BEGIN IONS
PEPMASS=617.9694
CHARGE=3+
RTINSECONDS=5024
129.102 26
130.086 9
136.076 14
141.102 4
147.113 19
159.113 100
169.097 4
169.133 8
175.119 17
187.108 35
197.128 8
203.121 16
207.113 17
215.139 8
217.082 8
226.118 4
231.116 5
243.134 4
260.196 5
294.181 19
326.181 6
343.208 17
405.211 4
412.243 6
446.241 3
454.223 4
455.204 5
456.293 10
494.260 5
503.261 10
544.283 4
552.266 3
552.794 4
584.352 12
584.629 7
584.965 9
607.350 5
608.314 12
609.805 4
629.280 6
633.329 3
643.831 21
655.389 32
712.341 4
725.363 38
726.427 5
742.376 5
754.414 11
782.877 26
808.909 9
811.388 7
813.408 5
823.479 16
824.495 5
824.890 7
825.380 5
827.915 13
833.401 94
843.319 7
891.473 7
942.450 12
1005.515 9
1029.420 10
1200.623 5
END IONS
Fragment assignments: none made
Call: unassigned
Neutral mass: 1850.886 Da

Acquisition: Species listed for the study: Homo sapiens and Mus musculus. Proteins were subjected to digestion with trypsin. Note that the instrument was Q Exactive.